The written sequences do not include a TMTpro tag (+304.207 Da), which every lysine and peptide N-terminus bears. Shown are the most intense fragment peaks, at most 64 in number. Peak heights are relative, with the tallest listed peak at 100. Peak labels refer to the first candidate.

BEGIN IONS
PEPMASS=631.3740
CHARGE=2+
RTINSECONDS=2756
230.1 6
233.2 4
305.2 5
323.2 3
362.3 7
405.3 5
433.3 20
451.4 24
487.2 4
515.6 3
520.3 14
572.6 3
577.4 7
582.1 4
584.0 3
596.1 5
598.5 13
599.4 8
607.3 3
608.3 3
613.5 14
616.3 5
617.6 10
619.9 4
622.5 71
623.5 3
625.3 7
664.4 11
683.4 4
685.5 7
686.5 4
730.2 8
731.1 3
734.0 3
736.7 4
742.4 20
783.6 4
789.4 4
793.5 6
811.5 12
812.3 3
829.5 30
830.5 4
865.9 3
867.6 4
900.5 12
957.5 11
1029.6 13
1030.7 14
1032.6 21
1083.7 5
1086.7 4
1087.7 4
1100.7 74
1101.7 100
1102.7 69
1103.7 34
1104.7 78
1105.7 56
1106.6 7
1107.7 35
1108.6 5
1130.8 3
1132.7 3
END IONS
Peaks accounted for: 451.4 is y1 +K | 598.5 is y2 +F | 685.5 is y3 +S | 742.4 is y4 +G | 829.5 is y5 +S | 900.5 is y6 +A | 362.3 is b1 +G | 433.3 is b2 +A | 520.3 is b3 +S | 577.4 is b4 +G | 664.4 is b5 +S | 811.5 is b6 +F | 793.5 is b6-H2O | 405.3 is a2 | 622.5 is parent-H2O++ | 686.5 is y3 13C | 812.3 is b6 13C | 830.5 is y5 13C
Proposed peptide: GASGSFK, probability 99%
PTMs: only the fixed ones | Elemental formula: C44[13C]14H94N10[15N]4O16 | Error: +0.9 ppm | Explained intensity: 29% | Cleavages seen: 6 of 6

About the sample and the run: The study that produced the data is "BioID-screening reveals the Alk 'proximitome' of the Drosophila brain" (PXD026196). Source species: Drosophila melanogaster. The sample: material: larval brain; extract: streptavidin pull-down of biotinylated proteins. The peptides come from proteins digested with trypsin. Fragmentation: CID; instrument: Orbitrap Fusion Lumos. Fragment masses are of low resolution, good to about 0.5 m/z.